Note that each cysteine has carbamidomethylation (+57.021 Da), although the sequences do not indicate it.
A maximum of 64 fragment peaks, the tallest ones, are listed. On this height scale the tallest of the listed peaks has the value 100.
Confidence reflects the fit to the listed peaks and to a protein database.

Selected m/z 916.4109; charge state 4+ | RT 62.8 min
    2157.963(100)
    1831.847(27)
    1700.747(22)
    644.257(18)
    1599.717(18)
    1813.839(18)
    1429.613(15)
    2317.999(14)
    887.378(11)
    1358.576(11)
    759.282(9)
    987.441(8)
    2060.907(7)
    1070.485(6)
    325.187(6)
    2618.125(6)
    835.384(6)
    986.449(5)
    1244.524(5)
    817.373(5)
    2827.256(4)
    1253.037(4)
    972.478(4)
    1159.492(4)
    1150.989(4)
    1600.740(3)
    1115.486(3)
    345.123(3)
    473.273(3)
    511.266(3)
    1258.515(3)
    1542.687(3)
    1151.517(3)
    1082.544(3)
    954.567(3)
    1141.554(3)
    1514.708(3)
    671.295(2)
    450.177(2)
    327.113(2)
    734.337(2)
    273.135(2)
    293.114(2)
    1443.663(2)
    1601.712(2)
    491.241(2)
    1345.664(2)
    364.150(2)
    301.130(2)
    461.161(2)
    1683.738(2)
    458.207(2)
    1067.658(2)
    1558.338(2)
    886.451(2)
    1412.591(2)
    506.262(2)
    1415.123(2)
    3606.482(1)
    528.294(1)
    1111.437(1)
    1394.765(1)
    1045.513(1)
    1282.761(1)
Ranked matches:
  GLAYEAETPINWCPSCLTGLANEEVKDGHCDR, 0.99
PTMs: only the fixed ones; Molecular formula: C154H236N44O54S3; Calculated monoisotopic mass: 3661.6236 Da; Precursor mass error: -2.5 ppm; Cleavages seen: 20 of 31; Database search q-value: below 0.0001; Precursor neutral mass: 3661.614 Da; Residues whose order the peaks leave open: G1-E7, P9-I10, N11-W12, G28-H29, C30-R32
Ion assignments:
ion	m/z
y3+ +CDR	450.18
y5+ +GH	644.26
y6+ +D	759.28
y7+ +K	887.38
y8+ +V	986.45
y9+ +E	1115.49
y10+ +E	1244.52
y11+ +N	1358.58
y12+ +A	1429.61
y13+ +L	1542.69
y14+ +G	1599.72
y15+ +T	1700.75
y16+ +L	1813.84
y17++ +C	987.44
y18+ +S	2060.91
y19+ +P	2157.96
y20+ +C	2318.00
y20++	1159.49
y22+ +NW	2618.13
b7+	734.34
b8+ +T	835.38
b10+ +PI	1045.51
y12-NH3+	1412.59
y15-NH3+	1683.74
y19-H2O++	1070.49
y20-NH3++	1150.99
b8-H2O+	817.37
b11-H2O+	1141.55
b26-H2O++	1443.66
int. NW-CO	273.14
int. YE	293.11
int. NW	301.13
int. PIN	325.19
int. CPS-H2O	327.11
int. CPS	345.12
int. AYE	364.15
int. PSCL	458.21
int. NWC	461.16
int. PINW	511.27
int. PINWC	671.30

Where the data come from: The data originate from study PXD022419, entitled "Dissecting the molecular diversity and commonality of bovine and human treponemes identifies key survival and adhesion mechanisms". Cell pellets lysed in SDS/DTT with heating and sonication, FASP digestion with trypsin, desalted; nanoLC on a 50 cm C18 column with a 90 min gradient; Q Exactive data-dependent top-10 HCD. Sample conditions: organism: Treponema phagedenis; material: cell pellet. For digestion, trypsin was used. Spectra were acquired on Q Exactive.